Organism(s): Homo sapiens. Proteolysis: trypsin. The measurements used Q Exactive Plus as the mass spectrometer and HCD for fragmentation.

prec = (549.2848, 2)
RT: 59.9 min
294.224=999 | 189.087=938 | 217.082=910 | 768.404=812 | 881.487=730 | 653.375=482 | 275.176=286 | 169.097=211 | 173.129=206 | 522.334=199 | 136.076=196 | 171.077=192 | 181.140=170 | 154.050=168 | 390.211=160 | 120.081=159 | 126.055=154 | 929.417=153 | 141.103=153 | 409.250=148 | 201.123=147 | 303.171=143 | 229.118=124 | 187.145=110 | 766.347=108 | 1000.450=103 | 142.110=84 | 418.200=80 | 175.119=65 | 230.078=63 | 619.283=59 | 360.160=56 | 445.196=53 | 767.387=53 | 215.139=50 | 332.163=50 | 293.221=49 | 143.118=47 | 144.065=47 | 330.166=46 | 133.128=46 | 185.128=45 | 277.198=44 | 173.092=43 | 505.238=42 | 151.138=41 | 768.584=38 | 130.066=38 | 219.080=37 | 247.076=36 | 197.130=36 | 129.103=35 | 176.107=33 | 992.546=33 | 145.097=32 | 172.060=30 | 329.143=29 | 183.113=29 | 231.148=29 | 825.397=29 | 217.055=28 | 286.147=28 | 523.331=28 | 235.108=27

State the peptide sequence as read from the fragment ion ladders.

The neutral mass is 1096.555 Da for the 2+ precursor at m/z 549.2848.

y ions in order from the C-terminus, measured from water plus a proton (19.018):
y1 181.140: +162.122 = R(+6.02)
y2 294.224: +113.084 = L/I
y3 409.250: +115.026 = D
y4 522.334: +113.084 = L/I
y5 653.375: +131.041 = M
y6 768.404: +115.029 = D
y7 881.487: +113.083 = L/I
Beyond the last y ion, up to the whole peptide (MH+): 216.08 = a mass that would fit C + L/I, or D + T, or E + S

b-ion series, N-terminus onward, starting at 1.007 (a proton):
b2 217.082: +216.075 = a mass that would fit C + L/I, or D + T, or E + S
b3 330.166: +113.084 = L/I
b4 445.196: +115.030 = D

These steps get as far as {216.075}LDMLDLR[+6.0201], leaving the gaps open. L is written for L/I.

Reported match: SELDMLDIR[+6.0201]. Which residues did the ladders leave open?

SE accounts for the 216.075 gap (calc. 216.075).
Total: 1096.553 Da calculated, 1096.555 Da from the precursor.

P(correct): 99%
Annotated peaks:
y1 181.140
a2 189.087
internal-LD-CO 201.123
b2 217.082
internal-DM-CO 219.080
internal-LD 229.118
internal-DM 247.076
y2-NH3 277.198
y2 294.224
b3 330.166
internal-LDM 360.160
y3 409.250
b4 445.196
y4 522.334
y5 653.375
y6 768.404
y7 881.487